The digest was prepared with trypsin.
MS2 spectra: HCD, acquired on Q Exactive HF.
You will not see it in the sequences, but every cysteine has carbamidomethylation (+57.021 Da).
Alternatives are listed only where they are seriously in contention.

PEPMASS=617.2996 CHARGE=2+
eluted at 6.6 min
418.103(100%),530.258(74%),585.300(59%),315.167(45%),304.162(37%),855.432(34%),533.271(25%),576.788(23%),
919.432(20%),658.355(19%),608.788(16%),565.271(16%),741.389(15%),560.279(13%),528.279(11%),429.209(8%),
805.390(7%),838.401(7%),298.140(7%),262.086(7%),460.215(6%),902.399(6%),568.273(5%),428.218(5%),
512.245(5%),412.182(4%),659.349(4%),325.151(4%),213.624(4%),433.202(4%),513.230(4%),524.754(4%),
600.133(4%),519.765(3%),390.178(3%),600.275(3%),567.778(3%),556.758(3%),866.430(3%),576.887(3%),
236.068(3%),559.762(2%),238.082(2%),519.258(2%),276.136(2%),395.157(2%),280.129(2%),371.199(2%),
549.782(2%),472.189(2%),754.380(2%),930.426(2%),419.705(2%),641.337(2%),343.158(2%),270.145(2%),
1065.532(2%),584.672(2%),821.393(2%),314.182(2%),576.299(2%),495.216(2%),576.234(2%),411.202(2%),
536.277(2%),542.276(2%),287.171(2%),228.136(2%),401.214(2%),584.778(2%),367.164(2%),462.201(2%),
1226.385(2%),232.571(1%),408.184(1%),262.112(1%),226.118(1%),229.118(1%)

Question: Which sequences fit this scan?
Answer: NK(+72.02)NM(+15.99)KPEER
Confidence in the match: 0.90

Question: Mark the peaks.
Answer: y(2) = 304.162; y(3) = 433.202; y(4) = 530.258; y(5) = 658.355; y(6) = 805.390; y(7) = 919.432; y(7)++ = 460.215; y(8)++ = 560.279; b(2) = 315.167; b(3) = 429.209; b(7) = 930.426; y(4)-H2O = 512.245; y(4)-NH3 = 513.230; y(6)-CH4SO = 741.389; y(7)-CH4SO = 855.432; y(7)-NH3 = 902.399; y(7)-CH4SO++ = 428.218; y(8)-CH4SO++ = 528.279; b(2)-NH3 = 298.140; b(3)-H2O = 411.202; b(3)-NH3 = 412.182; a(2) = 287.171; a(3) = 401.214; precursor-CH4SO++ = 585.300; precursor-NH3++ = 608.788; internal NM(+15.99) = 262.086; internal M(+15.99)K = 276.136; internal NM(+15.99)K = 390.178; internal K(+72.02)NM(+15.99) = 462.201

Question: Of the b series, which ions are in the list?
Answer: b2, b3 and b7.

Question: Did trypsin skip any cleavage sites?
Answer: No.

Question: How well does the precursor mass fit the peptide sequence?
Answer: The calculated value is m/z 617.2982, and the resulting error is +2.2 ppm.